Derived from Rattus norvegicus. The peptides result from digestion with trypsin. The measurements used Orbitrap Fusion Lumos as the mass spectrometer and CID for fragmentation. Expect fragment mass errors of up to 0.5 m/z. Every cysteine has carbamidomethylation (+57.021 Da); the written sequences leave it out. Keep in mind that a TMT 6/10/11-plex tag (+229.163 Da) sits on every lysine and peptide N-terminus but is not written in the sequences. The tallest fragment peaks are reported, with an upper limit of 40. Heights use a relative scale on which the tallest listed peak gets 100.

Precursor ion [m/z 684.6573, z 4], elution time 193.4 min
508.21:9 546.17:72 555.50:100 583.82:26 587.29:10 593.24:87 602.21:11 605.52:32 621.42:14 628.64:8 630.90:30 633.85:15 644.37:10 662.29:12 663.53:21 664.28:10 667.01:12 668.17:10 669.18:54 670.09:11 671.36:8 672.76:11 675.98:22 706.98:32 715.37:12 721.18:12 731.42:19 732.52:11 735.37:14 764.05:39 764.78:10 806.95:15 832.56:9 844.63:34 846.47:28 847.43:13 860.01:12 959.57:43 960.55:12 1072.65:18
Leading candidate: GKVASLIGVEGGHLIDSSLGVLR (prob. 0.99)
PTMs: only the fixed ones; Calculated monoisotopic mass: 2734.6111 Da; Precursor mass error: -4.0 ppm; Share of listed intensity explained: 59%; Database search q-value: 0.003; Species: Rattus norvegicus; Stretches of unproven order: G1-E10, S17-R23
Fragment matches:
- y7, 731.42
- y8, 846.47
- y9, 959.57
- y10, 1072.65
- y11 2+, 605.52
- y12 2+, 633.85
- y13 2+, 662.29
- b10 2+, 706.98
- b11 2+, 735.37
- b12 2+, 764.05
- b13 2+, 832.56
- b13 3+, 555.50
- b16 3+, 669.18
- b14 3+ or b8 2+, 593.24
- y6 or b2, 644.37
- y7 isotope, 732.52
- y8 isotope, 847.43
- y9 isotope, 960.55